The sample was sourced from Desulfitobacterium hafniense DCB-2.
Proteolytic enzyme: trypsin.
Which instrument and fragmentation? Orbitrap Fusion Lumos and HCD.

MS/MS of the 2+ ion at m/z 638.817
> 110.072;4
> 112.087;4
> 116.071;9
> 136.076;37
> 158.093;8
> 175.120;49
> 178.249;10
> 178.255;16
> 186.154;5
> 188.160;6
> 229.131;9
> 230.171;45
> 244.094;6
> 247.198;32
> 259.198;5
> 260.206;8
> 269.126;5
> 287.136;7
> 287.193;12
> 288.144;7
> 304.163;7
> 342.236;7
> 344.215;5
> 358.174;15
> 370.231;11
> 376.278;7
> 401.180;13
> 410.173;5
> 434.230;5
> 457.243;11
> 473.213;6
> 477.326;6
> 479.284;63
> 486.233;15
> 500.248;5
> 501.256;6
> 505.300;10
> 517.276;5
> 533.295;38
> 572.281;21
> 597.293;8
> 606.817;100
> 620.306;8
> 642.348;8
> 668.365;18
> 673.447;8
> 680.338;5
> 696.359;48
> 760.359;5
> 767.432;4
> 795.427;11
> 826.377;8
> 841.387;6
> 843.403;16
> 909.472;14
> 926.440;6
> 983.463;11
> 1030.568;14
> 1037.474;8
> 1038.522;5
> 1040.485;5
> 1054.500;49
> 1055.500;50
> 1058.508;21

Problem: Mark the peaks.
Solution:
immonium R-NH3	112.087
immonium Y	136.076
y1-NH3	158.093
y1	175.120
whole tag	230.171
a1	259.198
y2-NH3	287.136
b1	287.193
y2	304.163
b2-CH4SO	370.231
y3-NH3	401.180
b2	434.230
y4-NH3	500.248
y4	517.276
b3-CH4SO	533.295
b3	597.293
precursor-CH4SO++	606.817
y5	680.338
b4-CH4SO	696.359
b4	760.359
b5-CH4SO	795.427
y6-NH3	826.377
y6	843.403
b6-CH4SO	909.472
y7-CH4SO	926.440

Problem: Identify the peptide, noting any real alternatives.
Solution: [+229.1629]-GM[+15.9949]YYVNER
Estimated probability: 99%
Close rivals: none close

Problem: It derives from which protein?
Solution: Small ribosomal subunit protein uS2 (rpsB, B8FRG5), residues 88 to 95.

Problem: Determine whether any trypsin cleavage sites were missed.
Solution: None were missed.

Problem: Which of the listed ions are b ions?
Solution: b1, b2, b3 and b4.

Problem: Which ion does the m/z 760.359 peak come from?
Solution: The m/z 760.359 peak is b4, meaning the first 4 residues (GMYY), charge 1+.